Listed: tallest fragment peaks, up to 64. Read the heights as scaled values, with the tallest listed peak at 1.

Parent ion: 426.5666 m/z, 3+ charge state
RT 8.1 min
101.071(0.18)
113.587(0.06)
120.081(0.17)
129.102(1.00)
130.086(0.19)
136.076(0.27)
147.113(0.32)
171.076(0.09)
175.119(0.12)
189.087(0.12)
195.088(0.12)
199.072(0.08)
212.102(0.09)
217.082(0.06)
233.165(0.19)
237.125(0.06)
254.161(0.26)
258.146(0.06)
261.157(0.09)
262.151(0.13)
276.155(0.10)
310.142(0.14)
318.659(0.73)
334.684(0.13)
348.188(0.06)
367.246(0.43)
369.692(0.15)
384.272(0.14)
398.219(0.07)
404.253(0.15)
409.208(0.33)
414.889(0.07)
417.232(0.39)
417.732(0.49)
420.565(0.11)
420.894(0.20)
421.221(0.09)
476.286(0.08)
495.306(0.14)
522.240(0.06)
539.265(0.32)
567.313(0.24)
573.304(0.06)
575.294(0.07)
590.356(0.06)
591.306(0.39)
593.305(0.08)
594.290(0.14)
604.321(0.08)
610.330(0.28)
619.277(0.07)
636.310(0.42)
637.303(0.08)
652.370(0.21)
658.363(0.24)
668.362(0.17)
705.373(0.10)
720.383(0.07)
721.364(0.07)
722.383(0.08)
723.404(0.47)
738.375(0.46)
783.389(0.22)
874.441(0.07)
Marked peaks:
imm(Q): 101.071
y1-H2O: 129.102
y1-NH3: 130.086
imm(Y): 136.076
y1: 147.113
b3-H2O^2: 175.119
b2: 254.161
y2-H2O: 258.146
y2: 276.155
y5^2: 334.684
b3: 367.246
y3: 404.253
precursor-H2O^3: 420.565
precursor-NH3^3: 420.894
b4: 495.306
y4: 567.313
b5-NH3: 593.305
b5: 610.330
y5: 668.362
y6: 783.389
b7: 874.441
Sequence: RPLQDTYKEK, high
Modified residues: none
Explained intensity: 39%
Bond coverage: 8 of 9
From protein: Linalool 8-monooxygenase (Celly_2485, F0RI21)
Location: 93-102
Taxon: Cellulophaga lytica
Precursor neutral mass: 1276.678 Da
Stretches of unproven order: R1-P2

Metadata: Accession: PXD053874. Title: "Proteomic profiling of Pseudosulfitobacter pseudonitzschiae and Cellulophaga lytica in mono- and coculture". The study's record names Cellulophaga lytica and Pseudosulfitobacter pseudonitzschiae. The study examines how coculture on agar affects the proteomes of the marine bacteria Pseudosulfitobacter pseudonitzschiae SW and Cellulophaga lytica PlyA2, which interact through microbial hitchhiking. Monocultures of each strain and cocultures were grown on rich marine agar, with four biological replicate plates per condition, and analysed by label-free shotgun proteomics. Sample details: material: cells from agar colonies; medium: RMAR agar (1.2% agar). Cleaved with trypsin. Note that the data were acquired on Orbitrap Exploris 480 with HCD fragmentation.